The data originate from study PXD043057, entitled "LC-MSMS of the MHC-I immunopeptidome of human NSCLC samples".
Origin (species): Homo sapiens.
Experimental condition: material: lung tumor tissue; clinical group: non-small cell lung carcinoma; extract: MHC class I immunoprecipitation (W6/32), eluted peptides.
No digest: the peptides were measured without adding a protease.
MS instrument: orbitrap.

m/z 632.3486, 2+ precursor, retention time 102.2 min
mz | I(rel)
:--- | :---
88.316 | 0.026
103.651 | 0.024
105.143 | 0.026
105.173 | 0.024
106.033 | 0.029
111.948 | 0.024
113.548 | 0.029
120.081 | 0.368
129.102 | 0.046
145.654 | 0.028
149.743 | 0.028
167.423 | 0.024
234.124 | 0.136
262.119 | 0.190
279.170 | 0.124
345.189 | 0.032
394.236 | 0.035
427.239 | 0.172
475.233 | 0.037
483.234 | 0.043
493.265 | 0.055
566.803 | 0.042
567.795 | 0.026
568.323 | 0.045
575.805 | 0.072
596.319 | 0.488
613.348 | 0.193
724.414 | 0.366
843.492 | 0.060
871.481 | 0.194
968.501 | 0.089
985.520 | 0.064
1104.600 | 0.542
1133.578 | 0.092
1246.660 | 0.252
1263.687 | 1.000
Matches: {"RYYLKFNFL": "almost certain"}
Mods: none | Elemental formula: C64H90N14O13 | Calculated monoisotopic mass: 1262.6812 Da | Mass error: +1.2 ppm | Intensity explained: 62% | Backbone bonds with an ion: 6 of 8 | Taxon: Homo sapiens | Measured neutral mass: 1262.683 Da
Fragment matches:
120.081  imm F
279.170  y2+
427.239  b6-H2O++
483.234  b3+
493.265  b7++
566.803  b8++
568.323  a4+
596.319  b4+
724.414  b5+
843.492  a6+
871.481  b6+
968.501  b7-NH3+
985.520  b7+
1263.687  parent+